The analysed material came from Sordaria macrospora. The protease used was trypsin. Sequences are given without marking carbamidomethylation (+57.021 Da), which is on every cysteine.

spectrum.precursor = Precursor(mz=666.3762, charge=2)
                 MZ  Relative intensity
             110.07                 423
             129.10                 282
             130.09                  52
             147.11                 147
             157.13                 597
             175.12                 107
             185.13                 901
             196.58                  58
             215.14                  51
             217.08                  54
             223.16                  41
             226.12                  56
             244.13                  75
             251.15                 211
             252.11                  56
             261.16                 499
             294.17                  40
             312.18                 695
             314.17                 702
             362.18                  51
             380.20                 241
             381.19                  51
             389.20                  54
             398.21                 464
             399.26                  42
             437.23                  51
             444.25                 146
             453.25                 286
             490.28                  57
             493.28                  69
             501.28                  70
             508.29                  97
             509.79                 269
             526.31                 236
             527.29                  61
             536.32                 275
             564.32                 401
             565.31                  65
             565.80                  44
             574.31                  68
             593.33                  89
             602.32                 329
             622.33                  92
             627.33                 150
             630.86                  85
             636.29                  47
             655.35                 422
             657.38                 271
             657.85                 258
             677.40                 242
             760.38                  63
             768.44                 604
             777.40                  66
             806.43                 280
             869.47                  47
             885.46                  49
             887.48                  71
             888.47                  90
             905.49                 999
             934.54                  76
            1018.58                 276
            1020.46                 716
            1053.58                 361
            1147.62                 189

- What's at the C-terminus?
  Lysine, written K.

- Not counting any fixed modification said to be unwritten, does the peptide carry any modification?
  No reportable modification.

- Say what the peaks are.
  immonium H 110.07
y1-H2O 129.10
y1-NH3 130.09
y1 147.11
a2 157.13
b2 185.13
int IH-CO 223.16
y2-NH3 244.13
int IH 251.15
int HN 252.11
y2 261.16
b3 314.17
y3-NH3 381.19
y3 398.21
y7-H2O^2+ 444.25
y7^2+ 453.25
int LEIH 493.28
y8-NH3^2+ 501.28
y8^2+ 509.79
y4 526.31
b9-H2O^2+ 527.29
a5 536.32
b5 564.32
y9-H2O^2+ 565.31
y9-NH3^2+ 565.80
y9^2+ 574.31
b10^2+ 593.33
y10^2+ 630.86
y5 655.35
parent-H2O^2+ 657.38
parent-NH3^2+ 657.85
b6 677.40
y6 768.44
b7 806.43
y7-H2O 887.48
y7-NH3 888.47
y7 905.49
b8 934.54
y8 1018.58
b9-H2O 1053.58
y9 1147.62

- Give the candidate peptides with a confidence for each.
  1. ALEIHLEKHNK (99%)

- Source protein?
  Nuclear movement protein nudC (SMACR_05775, A0A8S8ZL94), residues 101 to 111.